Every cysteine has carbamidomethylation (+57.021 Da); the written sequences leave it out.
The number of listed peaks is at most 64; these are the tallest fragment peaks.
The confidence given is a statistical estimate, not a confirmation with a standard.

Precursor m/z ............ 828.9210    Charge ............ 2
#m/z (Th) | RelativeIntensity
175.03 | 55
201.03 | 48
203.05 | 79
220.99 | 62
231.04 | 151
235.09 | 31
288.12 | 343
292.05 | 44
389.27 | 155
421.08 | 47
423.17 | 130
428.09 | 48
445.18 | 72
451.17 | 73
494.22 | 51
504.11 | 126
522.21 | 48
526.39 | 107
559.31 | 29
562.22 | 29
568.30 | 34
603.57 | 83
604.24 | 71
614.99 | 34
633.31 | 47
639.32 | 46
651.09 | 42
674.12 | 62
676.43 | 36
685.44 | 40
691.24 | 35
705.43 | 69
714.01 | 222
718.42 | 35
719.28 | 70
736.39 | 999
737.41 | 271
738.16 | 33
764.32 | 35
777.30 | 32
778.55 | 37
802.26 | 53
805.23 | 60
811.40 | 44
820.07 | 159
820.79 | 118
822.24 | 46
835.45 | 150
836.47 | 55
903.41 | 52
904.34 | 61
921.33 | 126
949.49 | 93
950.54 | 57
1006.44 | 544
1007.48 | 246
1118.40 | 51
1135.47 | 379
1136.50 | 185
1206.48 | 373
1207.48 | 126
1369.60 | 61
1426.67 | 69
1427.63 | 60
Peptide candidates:
1. TEGYAEGNVPLHTLR, probability 0.99
Mods: none | Chemical formula: C72H113N21O24 | Cleavages seen: 13 of 14 | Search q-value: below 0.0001 | Source protein: Small ribosomal subunit protein uS3 (rpsC, D6GQ66) | Location: 166-180 | Organism: Filifactor alocis | Measured neutral mass: 1655.827 Da | Residues whose order the peaks leave open: G3-Y4
Interpreted peaks: 175.03 = y1, 203.05 = a2, 231.04 = b2, 288.12 = y2, 389.27 = y3, 423.17 = a4, 451.17 = b4, 494.22 = a5, 504.11 = b5-H2O, 522.21 = b5, 526.39 = y4, 568.30 = y10 2+, 633.31 = b6-H2O, 639.32 = y5, 651.09 = b6, 691.24 = b7-NH3, 714.01 = y13 2+, 718.42 = y6-H2O, 719.28 = y6-NH3, 736.39 = y6, 737.41 = y6 isotope, 778.55 = y14 2+, 805.23 = b8-NH3, 820.07 = precursor-H2O 2+, 820.79 = precursor-NH3 2+, 822.24 = b8, 835.45 = y7, 836.47 = y7 isotope, 903.41 = b9-H2O, 904.34 = b9-NH3, 921.33 = b9, 949.49 = y8, 950.54 = y8 isotope, 1006.44 = y9, 1007.48 = y9 isotope, 1135.47 = y10, 1136.50 = y10 isotope, 1206.48 = y11, 1207.48 = y11 isotope, 1426.67 = y13, 1427.63 = y13 isotope

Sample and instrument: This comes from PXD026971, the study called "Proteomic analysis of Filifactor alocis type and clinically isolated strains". The biological source of the sample is Filifactor alocis. Recorded for this sample: material: cells; medium: fastidious anaerobe agar; time: 3 days; extract: tryptic digest (PreOmics iST). The digestion used trypsin. Tandem mass spectra were obtained on Orbitrap Fusion by means of HCD fragmentation. Fragment tolerance: 0.5 m/z.